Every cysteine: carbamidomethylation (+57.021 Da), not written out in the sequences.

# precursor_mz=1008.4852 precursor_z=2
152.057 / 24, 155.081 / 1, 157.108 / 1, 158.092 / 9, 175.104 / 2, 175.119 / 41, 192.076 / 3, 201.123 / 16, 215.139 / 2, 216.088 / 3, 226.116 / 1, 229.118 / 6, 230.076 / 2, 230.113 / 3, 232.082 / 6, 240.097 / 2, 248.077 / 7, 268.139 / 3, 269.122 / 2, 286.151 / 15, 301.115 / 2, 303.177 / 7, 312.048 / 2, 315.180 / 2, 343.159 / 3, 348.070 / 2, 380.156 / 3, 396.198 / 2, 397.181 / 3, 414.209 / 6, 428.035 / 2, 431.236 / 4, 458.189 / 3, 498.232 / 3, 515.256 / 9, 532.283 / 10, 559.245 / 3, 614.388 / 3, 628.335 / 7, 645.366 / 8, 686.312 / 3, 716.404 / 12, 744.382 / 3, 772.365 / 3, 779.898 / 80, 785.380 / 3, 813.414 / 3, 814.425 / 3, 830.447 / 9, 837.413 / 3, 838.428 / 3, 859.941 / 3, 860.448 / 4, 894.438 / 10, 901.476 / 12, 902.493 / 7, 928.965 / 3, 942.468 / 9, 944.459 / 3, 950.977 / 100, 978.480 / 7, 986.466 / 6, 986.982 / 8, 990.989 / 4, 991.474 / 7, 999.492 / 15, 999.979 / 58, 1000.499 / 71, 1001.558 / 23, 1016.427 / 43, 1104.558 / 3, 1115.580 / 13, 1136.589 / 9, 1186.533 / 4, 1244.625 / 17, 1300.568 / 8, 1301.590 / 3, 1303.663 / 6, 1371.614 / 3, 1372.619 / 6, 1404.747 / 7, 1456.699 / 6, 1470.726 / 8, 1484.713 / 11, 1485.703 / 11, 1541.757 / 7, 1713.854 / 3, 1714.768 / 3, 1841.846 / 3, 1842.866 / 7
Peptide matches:
1. DLGGDASREDVANALTQQR, probability 0.90
Modified residues: none
Chemical formula: C80H134N28O33
Calculated mass: 2014.9668 Da
Explained intensity: 67%
Cleavages seen: 16 of 18
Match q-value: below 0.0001
From protein: Parvulin-like PPIase (SPO2456, Q5LQN2)
Location: 373-391
Taxon: Ruegeria pomeroyi
Residues the ladder does not order: S7-R8
Fragment annotation: 175.119: y1, 303.177: y2, 431.236: y3, 532.283: y4, 645.366: y5, 716.404: y6, 830.447: y7, 901.476: y8, 1115.580: y10, 1244.625: y11, 744.382: y13^2, 779.898: y14^2, 837.413: y15^2, 894.438: y17^2, 950.977: y18^2, 229.118: b2, 343.159: b4, 458.189: b5, 772.365: b8, 1016.427: b10, 1186.533: b12, 1300.568: b13, 1371.614: b14, 686.312: b14^2, 1484.713: b15, 1841.846: b18, 157.108: y1-18, 158.092: y1-17, 286.151: y2-17, 414.209: y3-17, 515.256: y4-17, 628.335: y5-17, 813.414: y7-17, 1470.726: y13-17, 1541.757: y14-17, 942.468: y18-17^2, 201.123: a2, 1456.699: a15, 999.492: p-18^2, 999.979: p-17^2, 215.139: int LT, 230.076: int GGD, 230.113: int TQ, 301.115: int GGDA, 315.180: int ASR, 814.425: y7-17 isotope

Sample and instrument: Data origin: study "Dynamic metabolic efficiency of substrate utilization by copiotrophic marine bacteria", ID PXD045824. Organisms in this study: Alteromonas macleodii and Ruegeria pomeroyi DSS-3. Sample conditions: strain: DSS-3; material: cells; medium: glucose + acetate. Proteins were subjected to digestion with trypsin. Note that the instrument was Orbitrap Fusion.